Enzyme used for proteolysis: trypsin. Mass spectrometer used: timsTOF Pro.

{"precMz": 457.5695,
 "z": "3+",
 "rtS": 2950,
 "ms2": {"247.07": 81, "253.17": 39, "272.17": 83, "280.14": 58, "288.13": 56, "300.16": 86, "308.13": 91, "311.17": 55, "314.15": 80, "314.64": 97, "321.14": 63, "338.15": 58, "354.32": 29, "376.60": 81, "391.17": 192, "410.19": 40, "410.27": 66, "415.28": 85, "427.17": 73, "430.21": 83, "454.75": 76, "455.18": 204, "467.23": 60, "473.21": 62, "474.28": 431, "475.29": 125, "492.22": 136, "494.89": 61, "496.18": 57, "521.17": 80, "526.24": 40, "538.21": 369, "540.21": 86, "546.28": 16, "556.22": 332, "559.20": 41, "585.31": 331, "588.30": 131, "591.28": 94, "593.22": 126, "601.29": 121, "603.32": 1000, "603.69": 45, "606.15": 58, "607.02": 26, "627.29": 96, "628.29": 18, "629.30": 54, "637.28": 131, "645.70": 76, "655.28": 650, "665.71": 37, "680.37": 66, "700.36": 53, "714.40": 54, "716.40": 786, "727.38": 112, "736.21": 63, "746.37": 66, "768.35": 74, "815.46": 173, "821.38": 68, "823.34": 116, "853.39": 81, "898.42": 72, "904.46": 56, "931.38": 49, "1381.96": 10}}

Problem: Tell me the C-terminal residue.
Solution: R, arginine.

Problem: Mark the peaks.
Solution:
m/z 474.28: y3
m/z 603.32: y4
m/z 716.40: y5
m/z 815.46: y6
m/z 338.15: b3
m/z 556.22: b5
m/z 655.28: b6
m/z 768.35: b7
m/z 585.31: y4-H2O
m/z 391.17: b4-H2O
m/z 538.21: b5-H2O
m/z 591.28: b6-CH4SO
m/z 637.28: b6-H2O
m/z 427.17: int HAAM(ox)

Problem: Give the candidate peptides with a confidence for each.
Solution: EHAAM(ox)VIEWIR
Est. probability: 99%

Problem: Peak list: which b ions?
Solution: b3, b5, b6 and b7.

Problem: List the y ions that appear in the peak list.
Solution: y3, y4, y5 and y6.

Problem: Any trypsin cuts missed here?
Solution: Count: 0.

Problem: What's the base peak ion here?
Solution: m/z 603.32 is due to y4, that is, the last 4 residues (EWIR), charge 1+.